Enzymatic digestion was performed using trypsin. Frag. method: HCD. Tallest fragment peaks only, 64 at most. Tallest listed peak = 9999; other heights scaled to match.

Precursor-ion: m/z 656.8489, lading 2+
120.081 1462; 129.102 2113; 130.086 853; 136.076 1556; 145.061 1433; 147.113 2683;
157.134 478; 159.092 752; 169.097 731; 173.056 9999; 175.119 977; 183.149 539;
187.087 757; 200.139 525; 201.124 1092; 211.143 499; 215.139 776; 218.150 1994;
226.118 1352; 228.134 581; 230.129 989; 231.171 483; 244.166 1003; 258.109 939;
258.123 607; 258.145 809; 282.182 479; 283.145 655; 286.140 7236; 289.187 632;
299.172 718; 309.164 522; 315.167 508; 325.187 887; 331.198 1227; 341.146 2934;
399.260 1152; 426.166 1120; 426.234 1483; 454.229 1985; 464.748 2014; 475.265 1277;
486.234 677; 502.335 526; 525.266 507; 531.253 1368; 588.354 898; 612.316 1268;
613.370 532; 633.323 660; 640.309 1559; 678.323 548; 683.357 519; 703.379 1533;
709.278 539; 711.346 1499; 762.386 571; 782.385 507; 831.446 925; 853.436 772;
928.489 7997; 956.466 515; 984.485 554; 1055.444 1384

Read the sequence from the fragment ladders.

The precursor, m/z 656.8489 with charge state 2+, has neutral mass 1311.683 Da.

y ions: C-terminus first, starting mass water plus a proton (19.018):
y1 147.113: +128.095 = K
y2 218.150: +71.037 = A
y3 289.187: +71.037 = A
y4 475.265: +186.078 = W
y5 588.354: +113.089 = L/I
y6 703.379: +115.025 = D
y8 928.489: +225.110 = possibly P + Q (order not shown)
MH+ minus the last y ion: 384.20 = an unassigned stretch

b-ion series, N-terminus onward, starting at 1.007 (a proton):
b 173.056: +172.049 = possibly D + G (order not shown)
b 286.140: +113.084 = L/I

Across the two ladders, b 286.140 to the complement of y 928.489: 99.07 = V

Partial sequence: [172.049]LV[225.110]DLWAAK. L stands for leucine or isoleucine, which have the same mass.

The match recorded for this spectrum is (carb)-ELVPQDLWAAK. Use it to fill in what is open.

(carb)-E weighs 172.048, for the gap of 172.049.
PQ weighs 225.111, for the gap of 225.110.
Peptide mass: 1311.682 Da (calculated).

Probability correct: 99%
Identified fragments:
* 173.056 = b1
* 928.489 = y8
* 286.140 = b2
* 341.146 = int PQD
* 147.113 = y1
* 129.102 = y1-H2O
* 464.748 = y8++
* 218.150 = y2
* 454.229 = int PQDL
* 640.309 = int PQDLW
* 703.379 = y6
* 711.346 = int PQDLWA
* 145.061 = a1
* 226.118 = int PQ
* 475.265 = y4
* 201.124 = y2-NH3
* 230.129 = int WA-CO
* 588.354 = y5
* 325.187 = int VPQ
* 130.086 = y1-NH3
* 258.145 = a2
* 159.092 = imm W
* 486.234 = int DLWA
* 289.187 = y3
* 258.123 = int WA
* 200.139 = y2-H2O